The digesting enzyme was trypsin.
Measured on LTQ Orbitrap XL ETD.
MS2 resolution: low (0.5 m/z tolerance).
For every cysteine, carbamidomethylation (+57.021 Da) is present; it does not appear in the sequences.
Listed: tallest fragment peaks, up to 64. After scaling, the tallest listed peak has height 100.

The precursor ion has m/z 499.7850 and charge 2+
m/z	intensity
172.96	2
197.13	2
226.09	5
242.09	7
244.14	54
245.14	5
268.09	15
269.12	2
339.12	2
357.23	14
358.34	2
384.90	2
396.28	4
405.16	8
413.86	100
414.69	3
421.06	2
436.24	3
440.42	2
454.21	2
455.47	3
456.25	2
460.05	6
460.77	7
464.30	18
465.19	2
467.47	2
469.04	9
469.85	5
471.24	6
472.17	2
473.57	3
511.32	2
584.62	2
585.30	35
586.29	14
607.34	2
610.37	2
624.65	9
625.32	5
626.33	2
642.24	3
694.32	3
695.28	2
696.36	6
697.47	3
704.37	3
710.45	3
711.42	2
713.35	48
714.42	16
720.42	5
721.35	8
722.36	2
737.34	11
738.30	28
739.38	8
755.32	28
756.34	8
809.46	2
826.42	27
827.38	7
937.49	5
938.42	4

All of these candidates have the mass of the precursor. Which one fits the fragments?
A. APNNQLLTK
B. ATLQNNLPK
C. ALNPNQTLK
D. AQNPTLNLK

Option B: ATLQNNLPK.

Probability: 99%
Interpreted peaks:
b2 172.96
y2-H2O 226.09
y2 244.14
b3-H2O 268.09
y3 357.23
y3 isotope 358.34
b4-H2O 396.28
y7 2+ 413.86
y4-NH3 454.21
y8 2+ 464.30
y4 471.24
y4 isotope 472.17
y5 585.30
y5 isotope 586.29
b6-NH3 625.32
b6-NH3 isotope 626.33
b6 642.24
y6-NH3 696.36
y6-NH3 isotope 697.47
y6 713.35
y6 isotope 714.42
b7-H2O 737.34
b7-NH3 738.30
b7-NH3 isotope 739.38
b7 755.32
b7 isotope 756.34
y7-NH3 809.46
y7 826.42
y7 isotope 827.38